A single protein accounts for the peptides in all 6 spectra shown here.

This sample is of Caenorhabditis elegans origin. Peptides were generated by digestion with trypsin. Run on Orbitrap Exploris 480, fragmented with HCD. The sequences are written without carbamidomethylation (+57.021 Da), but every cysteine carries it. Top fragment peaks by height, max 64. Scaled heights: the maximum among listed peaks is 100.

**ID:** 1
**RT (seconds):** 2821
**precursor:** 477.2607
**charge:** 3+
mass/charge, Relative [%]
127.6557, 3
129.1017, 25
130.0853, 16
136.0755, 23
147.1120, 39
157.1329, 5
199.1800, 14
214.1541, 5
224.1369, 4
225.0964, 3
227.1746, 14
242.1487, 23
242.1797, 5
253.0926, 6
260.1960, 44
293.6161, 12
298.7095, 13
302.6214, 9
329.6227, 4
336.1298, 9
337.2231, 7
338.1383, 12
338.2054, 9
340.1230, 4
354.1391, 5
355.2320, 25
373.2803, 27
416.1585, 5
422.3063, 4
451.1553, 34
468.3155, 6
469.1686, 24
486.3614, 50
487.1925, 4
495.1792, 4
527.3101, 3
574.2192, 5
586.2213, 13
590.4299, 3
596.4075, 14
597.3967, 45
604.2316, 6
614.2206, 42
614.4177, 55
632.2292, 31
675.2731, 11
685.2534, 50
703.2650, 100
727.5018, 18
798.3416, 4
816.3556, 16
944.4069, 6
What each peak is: 147.1120 y1, 260.1960 y2, 373.2803 y3, 486.3614 y4, 614.4177 y5, 727.5018 y6, 354.1391 b3, 469.1686 b4, 632.2292 b5, 703.2650 b6, 816.3556 b7, 944.4069 b8, 129.1017 y1-H2O, 130.0853 y1-NH3, 597.3967 y5-NH3, 336.1298 b3-H2O, 451.1553 b4-H2O, 614.2206 b5-H2O, 685.2534 b6-H2O, 798.3416 b7-H2O, 604.2316 a5, 675.2731 a6, 199.1800 int(LL-CO), 214.1541 int(IQ-CO), 225.0964 int(SH), 227.1746 int(LL), 242.1487 int(IQ), 253.0926 int(HD), 340.1230 int(SHD), 355.2320 int(IQL), 468.3155 int(IQLL), 487.1925 int(HDYA), 136.0755 immonium Y
Top hit: ESHDYAIQLLLK, 0.99

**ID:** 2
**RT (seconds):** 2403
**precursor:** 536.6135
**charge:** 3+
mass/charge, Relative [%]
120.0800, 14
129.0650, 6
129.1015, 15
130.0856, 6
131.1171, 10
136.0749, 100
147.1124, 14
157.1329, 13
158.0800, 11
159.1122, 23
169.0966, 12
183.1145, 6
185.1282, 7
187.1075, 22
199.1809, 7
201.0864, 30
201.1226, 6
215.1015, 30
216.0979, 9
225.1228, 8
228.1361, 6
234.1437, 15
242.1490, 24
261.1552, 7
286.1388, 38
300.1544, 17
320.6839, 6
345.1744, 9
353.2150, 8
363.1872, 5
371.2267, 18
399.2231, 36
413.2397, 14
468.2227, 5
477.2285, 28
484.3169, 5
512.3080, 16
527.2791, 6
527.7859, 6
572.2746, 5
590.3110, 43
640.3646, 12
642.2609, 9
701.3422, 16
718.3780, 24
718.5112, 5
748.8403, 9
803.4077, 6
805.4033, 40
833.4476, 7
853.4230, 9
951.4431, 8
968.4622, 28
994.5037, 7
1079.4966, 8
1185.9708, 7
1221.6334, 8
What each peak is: 147.1124 y1, 234.1437 y2, 363.1872 y3, 477.2285 y4, 590.3110 y5, 718.3780 y6, 805.4033 y7, 968.4622 y8, 215.1015 b2, 286.1388 b3, 399.2231 b4, 512.3080 b5, 640.3646 b6, 129.1015 y1-H2O, 130.0856 y1-NH3, 345.1744 y3-H2O, 701.3422 y6-NH3, 951.4431 y8-NH3, 1079.4966 y9-NH3, 187.1075 a2, 371.2267 a4, 157.1329 int(AI-CO), 185.1282 int(AI), 216.0979 int(SQ), 242.1490 int(LQ), 300.1544 int(DAI), 413.2397 int(DAIL), 136.0749 immonium Y
Top hit: VDAILQYSQLNESK, 0.99

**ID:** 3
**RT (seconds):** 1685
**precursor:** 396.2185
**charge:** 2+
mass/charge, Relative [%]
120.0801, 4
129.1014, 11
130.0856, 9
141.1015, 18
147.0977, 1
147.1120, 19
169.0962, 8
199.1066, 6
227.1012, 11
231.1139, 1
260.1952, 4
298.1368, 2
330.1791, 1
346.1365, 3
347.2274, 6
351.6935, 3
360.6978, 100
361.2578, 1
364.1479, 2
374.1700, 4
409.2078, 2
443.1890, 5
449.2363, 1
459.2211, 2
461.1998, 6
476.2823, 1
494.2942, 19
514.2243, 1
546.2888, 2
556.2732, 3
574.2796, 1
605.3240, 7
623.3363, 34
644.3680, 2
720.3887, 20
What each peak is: 147.1120 y1, 260.1952 y2, 347.2274 y3, 494.2942 y4, 623.3363 y5, 720.3887 y6, 360.6978 y6++, 169.0962 b2, 298.1368 b3, 129.1014 y1-H2O, 130.0856 y1-NH3, 476.2823 y4-H2O, 605.3240 y5-H2O, 351.6935 y6-H2O++, 514.2243 b5-H2O, 141.1015 a2, 199.1066 int(PE-CO), 227.1012 int(PE), 346.1365 int(EFS-H2O), 364.1479 int(EFS), 374.1700 int(PEF), 461.1998 int(PEFS), 574.2796 int(PEFSI), 120.0801 immonium F
Top hit: APEFSIK, 0.99

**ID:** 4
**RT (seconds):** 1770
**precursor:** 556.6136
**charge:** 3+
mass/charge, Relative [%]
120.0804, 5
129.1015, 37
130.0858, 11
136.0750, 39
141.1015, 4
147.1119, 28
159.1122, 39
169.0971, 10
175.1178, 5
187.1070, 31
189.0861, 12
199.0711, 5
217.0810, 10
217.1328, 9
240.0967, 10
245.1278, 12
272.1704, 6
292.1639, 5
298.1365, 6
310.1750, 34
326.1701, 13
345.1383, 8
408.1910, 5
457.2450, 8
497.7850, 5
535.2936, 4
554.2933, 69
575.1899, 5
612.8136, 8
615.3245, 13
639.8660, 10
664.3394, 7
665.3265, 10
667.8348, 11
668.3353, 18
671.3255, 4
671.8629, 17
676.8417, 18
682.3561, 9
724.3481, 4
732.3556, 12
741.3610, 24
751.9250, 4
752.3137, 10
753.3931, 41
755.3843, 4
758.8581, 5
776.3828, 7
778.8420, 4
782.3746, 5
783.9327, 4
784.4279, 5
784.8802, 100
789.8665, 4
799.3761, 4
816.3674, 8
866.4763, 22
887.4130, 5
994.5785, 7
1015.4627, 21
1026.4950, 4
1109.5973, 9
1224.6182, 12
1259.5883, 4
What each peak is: 147.1119 y1, 310.1750 y2, 457.2450 y3, 554.2933 y4, 682.3561 y5, 753.3931 y6, 866.4763 y7, 994.5785 y8, 497.7850 y8++, 1109.5973 y9, 1224.6182 y10, 612.8136 y10++, 676.8417 y11++, 741.3610 y12++, 784.8802 y13++, 187.1070 b2, 129.1015 y1-H2O, 130.0858 y1-NH3, 292.1639 y2-H2O, 665.3265 y5-NH3, 667.8348 y11-H2O++, 668.3353 y11-NH3++, 732.3556 y12-H2O++, 169.0971 b2-H2O, 298.1365 b3-H2O, 671.3255 b12-NH3++, 159.1122 a2, 189.0861 int(SE-CO), 199.0711 int(SE-H2O), 217.0810 int(SE), 217.1328 int(PF-CO), 245.1278 int(PF), 345.1383 int(SEQ), 408.1910 int(PFY), 120.0804 immonium F, 136.0750 immonium Y
Top hit: VSEQDDKIAQPFYK, 0.99

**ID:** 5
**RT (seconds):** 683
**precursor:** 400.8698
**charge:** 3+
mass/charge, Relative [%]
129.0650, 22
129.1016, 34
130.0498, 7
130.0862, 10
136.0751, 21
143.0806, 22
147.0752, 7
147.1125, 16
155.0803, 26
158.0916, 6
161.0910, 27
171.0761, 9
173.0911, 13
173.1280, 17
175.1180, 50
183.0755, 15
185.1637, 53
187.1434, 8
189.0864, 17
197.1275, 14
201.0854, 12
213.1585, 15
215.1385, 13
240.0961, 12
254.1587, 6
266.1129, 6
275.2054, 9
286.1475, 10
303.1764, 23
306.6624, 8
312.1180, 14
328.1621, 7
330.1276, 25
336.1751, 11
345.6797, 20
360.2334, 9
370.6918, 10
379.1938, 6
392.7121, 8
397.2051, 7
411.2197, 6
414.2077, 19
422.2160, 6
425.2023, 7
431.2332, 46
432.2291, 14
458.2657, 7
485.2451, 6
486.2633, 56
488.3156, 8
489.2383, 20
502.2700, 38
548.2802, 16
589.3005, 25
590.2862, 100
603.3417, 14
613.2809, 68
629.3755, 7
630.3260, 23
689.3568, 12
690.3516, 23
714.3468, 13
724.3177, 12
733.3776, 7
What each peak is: 175.1180 y1, 303.1764 y2, 431.2332 y3, 502.2700 y4, 630.3260 y5, 201.0854 b2, 330.1276 b3, 158.0916 y1-NH3, 286.1475 y2-NH3, 414.2077 y3-NH3, 485.2451 y4-NH3, 183.0755 b2-H2O, 312.1180 b3-H2O, 425.2023 b4-H2O, 173.0911 a2, 328.1621 int(QQA)
Top hit: EAEIQQAQQR, 0.99

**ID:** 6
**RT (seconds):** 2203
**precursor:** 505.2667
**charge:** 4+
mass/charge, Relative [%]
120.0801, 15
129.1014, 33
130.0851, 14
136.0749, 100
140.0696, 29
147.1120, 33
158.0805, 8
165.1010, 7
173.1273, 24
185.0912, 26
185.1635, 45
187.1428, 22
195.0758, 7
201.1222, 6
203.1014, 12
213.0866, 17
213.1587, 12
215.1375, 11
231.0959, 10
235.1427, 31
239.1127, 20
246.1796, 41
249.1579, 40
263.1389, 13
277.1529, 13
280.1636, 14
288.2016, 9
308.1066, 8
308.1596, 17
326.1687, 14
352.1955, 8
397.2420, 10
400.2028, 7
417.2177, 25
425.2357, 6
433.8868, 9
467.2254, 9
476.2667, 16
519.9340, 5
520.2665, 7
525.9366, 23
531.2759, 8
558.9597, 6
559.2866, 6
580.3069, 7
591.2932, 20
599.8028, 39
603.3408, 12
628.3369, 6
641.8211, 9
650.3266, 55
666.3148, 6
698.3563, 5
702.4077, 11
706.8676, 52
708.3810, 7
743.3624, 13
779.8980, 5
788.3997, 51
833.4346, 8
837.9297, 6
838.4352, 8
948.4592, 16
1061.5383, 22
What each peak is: 147.1120 y1, 246.1796 y2, 476.2667 y4, 591.2932 y5, 833.4346 y7, 417.2177 y7++, 948.4592 y8, 1061.5383 y9, 531.2759 y9++, 599.8028 y10++, 400.2028 y10+++, 433.8868 y11+++, 706.8676 y12++, 788.3997 y13++, 525.9366 y13+++, 837.9297 y14++, 558.9597 y14+++, 231.0959 b2, 650.3266 b11++, 129.1014 y1-H2O, 130.0851 y1-NH3, 698.3563 y12-NH3++, 779.8980 y13-NH3++, 213.0866 b2-H2O, 326.1687 b3-H2O, 425.2357 b4-H2O, 641.8211 b11-NH3++, 203.1014 a2, 185.1635 int(LV-CO), 187.1428 int(TL-CO), 213.1587 int(LV), 215.1375 int(TL), 235.1427 int(VY-CO), 239.1127 int(TH), 249.1579 int(YL-CO), 263.1389 int(VY), 277.1529 int(YL), 352.1955 int(LTH), 467.2254 int(THLD), 136.0749 immonium Y, 838.4352 y14++ isotope
Top hit: ETLVYLTHLDNKDTEVK, 0.99

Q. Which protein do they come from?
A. Importin N-terminal domain-containing protein (xpo-1, Q23089).

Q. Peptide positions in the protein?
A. VDAILQYSQLNESK (62-75), ESHDYAIQLLLK (356-367), ETLVYLTHLDNKDTEVK (469-485), VSEQDDKIAQPFYK (914-927), APEFSIK (965-971), EAEIQQAQQR (1052-1061).

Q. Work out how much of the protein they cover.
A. They cover 74 of 1080 residues (7%).